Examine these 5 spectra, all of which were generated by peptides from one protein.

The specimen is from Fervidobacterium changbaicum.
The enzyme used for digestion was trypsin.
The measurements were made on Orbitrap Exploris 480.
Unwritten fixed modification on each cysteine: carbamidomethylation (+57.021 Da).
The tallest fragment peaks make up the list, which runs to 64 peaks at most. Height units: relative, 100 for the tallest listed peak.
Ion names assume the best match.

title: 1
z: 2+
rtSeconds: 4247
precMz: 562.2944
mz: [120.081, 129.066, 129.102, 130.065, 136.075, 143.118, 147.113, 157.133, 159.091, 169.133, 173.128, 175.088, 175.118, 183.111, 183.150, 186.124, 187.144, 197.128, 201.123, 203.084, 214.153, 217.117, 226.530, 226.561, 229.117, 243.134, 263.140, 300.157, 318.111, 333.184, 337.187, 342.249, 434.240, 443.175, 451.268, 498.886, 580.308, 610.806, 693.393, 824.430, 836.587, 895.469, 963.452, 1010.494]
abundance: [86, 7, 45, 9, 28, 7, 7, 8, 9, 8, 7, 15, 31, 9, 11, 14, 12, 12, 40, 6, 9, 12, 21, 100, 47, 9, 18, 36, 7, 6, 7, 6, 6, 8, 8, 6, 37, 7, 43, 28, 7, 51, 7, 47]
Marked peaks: immonium Y at 136.08; internal AM-CO at 175.09; y1 at 175.12; a2 at 201.12; internal AM at 203.08; b2 at 229.12; internal IE at 243.13; b3 at 300.16; internal DAM at 318.11; y3-NH3 at 434.24; y3 at 451.27; y4 at 580.31; y5 at 693.39; y6 at 824.43; y7 at 895.47; y8 at 1010.49
Sequence: IDAMIEYIR
Chance of being right: 99%

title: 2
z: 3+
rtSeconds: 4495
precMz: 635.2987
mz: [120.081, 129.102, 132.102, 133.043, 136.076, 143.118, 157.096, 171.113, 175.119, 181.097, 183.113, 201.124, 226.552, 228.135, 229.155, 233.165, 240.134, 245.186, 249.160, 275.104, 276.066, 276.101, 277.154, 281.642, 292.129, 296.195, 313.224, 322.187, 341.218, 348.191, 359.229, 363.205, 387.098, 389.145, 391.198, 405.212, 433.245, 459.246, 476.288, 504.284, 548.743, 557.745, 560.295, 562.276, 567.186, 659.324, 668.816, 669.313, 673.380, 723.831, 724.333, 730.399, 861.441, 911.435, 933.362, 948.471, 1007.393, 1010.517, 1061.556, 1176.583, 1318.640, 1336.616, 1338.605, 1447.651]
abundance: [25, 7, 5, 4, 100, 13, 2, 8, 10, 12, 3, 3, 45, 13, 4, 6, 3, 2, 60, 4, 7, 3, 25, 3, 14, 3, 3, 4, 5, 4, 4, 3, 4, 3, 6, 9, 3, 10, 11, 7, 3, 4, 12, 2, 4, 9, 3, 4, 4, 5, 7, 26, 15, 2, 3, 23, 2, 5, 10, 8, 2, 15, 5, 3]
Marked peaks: immonium F at 120.08; immonium C(cam) at 133.04; immonium Y at 136.08; internal GL-CO at 143.12; internal GL at 171.11; y1 at 175.12; internal LS-H2O at 183.11; internal LS at 201.12; a2 at 249.16; internal CD at 276.07; internal SMG at 276.10; b2 at 277.15; internal YQ at 292.13; y2 at 322.19; internal IYQ at 405.21; y3 at 459.25; y4 at 560.30; internal YQCD at 567.19; y11++ at 668.82; y11++ M+1 at 669.31; y5 at 673.38; y12-H2O++ at 723.83; y12-NH3++ at 724.33; y6 at 730.40; y7 at 861.44; y8 at 948.47; y9 at 1061.56; y10 at 1176.58; y11 at 1336.62; y12-NH3 at 1447.65
Sequence: YIYQCDLSMGLTHFR
Chance of being right: 99%

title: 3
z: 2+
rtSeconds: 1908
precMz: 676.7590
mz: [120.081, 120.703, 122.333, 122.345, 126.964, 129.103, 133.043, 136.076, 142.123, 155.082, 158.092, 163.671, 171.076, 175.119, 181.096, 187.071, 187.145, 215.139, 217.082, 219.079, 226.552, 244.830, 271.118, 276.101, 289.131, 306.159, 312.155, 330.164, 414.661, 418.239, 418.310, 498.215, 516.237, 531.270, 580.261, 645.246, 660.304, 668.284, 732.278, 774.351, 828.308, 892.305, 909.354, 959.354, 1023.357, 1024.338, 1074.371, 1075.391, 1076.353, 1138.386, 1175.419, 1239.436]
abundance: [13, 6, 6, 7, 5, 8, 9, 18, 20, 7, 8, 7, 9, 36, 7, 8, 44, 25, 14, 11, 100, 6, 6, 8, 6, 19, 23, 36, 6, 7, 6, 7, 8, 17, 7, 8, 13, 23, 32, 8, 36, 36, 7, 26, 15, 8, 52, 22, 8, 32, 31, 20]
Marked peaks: immonium C(cam) at 133.04; immonium Y at 136.08; y1-NH3 at 158.09; y1 at 175.12; a2 at 187.15; b2 at 215.14; b3-H2O at 312.16; b3 at 330.16; y3 at 498.22; y4 at 645.25; y5-CH4SO at 668.28; y5 at 732.28; y6-CH4SO at 828.31; y6 at 892.31; y7-CH4SO at 959.35; y7 at 1023.36; y8 at 1138.39; y9 at 1239.44
Sequence: ITDMCSM[+15.9949]YCR
Chance of being right: 99%

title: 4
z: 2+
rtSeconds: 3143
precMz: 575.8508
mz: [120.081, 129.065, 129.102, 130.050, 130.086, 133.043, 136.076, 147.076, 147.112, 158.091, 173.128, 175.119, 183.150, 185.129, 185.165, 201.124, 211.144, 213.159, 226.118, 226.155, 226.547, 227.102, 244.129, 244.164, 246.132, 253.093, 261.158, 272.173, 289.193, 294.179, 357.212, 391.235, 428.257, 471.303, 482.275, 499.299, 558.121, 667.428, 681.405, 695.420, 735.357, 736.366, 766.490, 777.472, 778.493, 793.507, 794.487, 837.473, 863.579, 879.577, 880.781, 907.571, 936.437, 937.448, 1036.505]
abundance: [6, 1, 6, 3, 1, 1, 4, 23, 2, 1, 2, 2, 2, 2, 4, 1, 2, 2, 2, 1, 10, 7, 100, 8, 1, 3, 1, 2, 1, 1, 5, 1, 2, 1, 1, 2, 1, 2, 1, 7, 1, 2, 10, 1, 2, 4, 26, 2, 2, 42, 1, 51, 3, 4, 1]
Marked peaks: y1-H2O at 129.07; y1-NH3 at 130.05; y1 at 147.08; internal LP-CO at 183.15; internal VL-CO at 185.17; internal LP at 211.14; internal VL at 213.16; y2-H2O at 226.12; y2-NH3 at 227.10; y2 at 244.13; a3 at 244.16; y3 at 357.21; b4 at 428.26; a5 at 471.30; b5-NH3 at 482.28; b5 at 499.30; a7 at 667.43; b7 at 695.42; a8 at 766.49; b8 at 794.49; a9 at 879.58; b9 at 907.57
Sequence: IGTRAPVVLPQ
Chance of being right: 99%

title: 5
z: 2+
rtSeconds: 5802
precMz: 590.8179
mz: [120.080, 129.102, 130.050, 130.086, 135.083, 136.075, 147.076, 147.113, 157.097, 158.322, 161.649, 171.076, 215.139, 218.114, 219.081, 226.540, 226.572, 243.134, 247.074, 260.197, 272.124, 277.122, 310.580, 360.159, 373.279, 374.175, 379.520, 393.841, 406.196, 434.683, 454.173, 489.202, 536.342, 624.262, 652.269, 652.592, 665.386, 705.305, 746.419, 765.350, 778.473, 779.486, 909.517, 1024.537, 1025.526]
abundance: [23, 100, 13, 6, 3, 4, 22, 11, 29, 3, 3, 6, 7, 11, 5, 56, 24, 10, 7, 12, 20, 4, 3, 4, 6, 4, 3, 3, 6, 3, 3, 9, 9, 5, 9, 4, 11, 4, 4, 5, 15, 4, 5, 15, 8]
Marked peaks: a2 at 129.10; y1-NH3 at 130.09; immonium Y at 136.08; y1 at 147.11; b2 at 157.10; internal LE-CO at 215.14; internal DM-CO at 219.08; internal LE at 243.13; internal DM at 247.07; y2 at 260.20; b3 at 272.12; internal DML at 360.16; y3 at 373.28; internal MLE at 374.18; internal LEY at 406.20; internal DMLE at 489.20; y4 at 536.34; y5 at 665.39; y6 at 778.47; y7 at 909.52; y8 at 1024.54
Sequence: GVDMLEYILK
Chance of being right: 99%

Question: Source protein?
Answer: L-lysine 2,3-aminomutase (ablA, A0ABX5QU99).

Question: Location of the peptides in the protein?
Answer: ITDMCSMYCR (123-132), IDAMIEYIR (152-160), GVDMLEYILK (179-188), IGTRAPVVLPQ (201-211), YIYQCDLSMGLTHFR (290-304).

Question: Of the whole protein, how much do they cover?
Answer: In residues: 55 of 427, or 13%.